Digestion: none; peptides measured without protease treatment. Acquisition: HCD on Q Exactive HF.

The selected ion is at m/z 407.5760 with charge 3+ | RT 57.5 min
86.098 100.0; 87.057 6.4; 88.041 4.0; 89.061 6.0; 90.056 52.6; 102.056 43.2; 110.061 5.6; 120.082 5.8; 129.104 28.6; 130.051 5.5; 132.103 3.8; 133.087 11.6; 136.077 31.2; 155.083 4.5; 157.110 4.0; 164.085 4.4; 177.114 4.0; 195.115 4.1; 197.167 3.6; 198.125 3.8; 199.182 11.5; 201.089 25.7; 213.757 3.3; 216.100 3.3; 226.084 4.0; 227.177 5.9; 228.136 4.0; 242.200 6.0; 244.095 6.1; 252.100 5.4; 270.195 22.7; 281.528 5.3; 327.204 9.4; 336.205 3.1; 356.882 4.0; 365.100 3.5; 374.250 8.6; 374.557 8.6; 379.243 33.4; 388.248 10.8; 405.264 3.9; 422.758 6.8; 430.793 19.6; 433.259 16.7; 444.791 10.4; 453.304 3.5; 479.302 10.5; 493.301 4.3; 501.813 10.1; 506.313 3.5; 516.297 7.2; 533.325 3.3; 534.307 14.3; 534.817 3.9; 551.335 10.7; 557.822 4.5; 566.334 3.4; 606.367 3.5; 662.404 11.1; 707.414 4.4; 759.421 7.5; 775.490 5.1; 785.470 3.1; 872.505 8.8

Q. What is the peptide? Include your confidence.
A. RLYTKLLNEA
Match probability: 0.99
Lower-ranked matches: nothing close

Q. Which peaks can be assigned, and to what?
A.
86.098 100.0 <immonium L/I>; 87.057 6.4 <immonium N>; 88.041 4.0 <?>; 89.061 6.0 <?>; 90.056 52.6 <y1>; 102.056 43.2 <immonium E>; 110.061 5.6 <?>; 120.082 5.8 <?>; 129.104 28.6 <?>; 130.051 5.5 <?>; 132.103 3.8 <?>; 133.087 11.6 <?>; 136.077 31.2 <immonium Y>; 155.083 4.5 <?>; 157.110 4.0 <?>; 164.085 4.4 <?>; 177.114 4.0 <?>; 195.115 4.1 <?>; 197.167 3.6 <?>; 198.125 3.8 <?>; 199.182 11.5 <internal LL-CO>; 201.089 25.7 <y2-H2O>; 213.757 3.3 <?>; 216.100 3.3 <internal NE-CO>; 226.084 4.0 <internal NE-H2O>; 227.177 5.9 <internal LL>; 228.136 4.0 <internal LN>; 242.200 6.0 <a2>; 244.095 6.1 <internal NE>; 252.100 5.4 <?>; 270.195 22.7 <b2>; 281.528 5.3 <?>; 327.204 9.4 <?>; 336.205 3.1 <?>; 356.882 4.0 <?>; 365.100 3.5 <?>; 374.250 8.6 <?>; 374.557 8.6 <?>; 379.243 33.4 <b6-H2O²⁺>; 388.248 10.8 <b6²⁺>; 405.264 3.9 <a3>; 422.758 6.8 <?>; 430.793 19.6 <?>; 433.259 16.7 <b3>; 444.791 10.4 <b7²⁺>; 453.304 3.5 <?>; 479.302 10.5 <?>; 493.301 4.3 <b8-NH3²⁺>; 501.813 10.1 <b8²⁺>; 506.313 3.5 <a4>; 516.297 7.2 <b4-H2O>; 533.325 3.3 <?>; 534.307 14.3 <b4>; 534.817 3.9 <?>; 551.335 10.7 <?>; 557.822 4.5 <b9-NH3²⁺>; 566.334 3.4 <b9²⁺>; 606.367 3.5 <?>; 662.404 11.1 <b5>; 707.414 4.4 <?>; 759.421 7.5 <?>; 775.490 5.1 <b6>; 785.470 3.1 <?>; 872.505 8.8 <?>

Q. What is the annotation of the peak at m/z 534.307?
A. Peak at m/z 534.307, assigned b4: the first 4 residues (RLYT), charge 1+.

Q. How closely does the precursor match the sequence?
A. That is an error of +11.2 ppm, since the calculated m/z is 407.5714.

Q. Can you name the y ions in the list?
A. y1.

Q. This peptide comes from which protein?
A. Unconventional myosin-X (MYO10, Q9HD67), residues 1476 to 1485.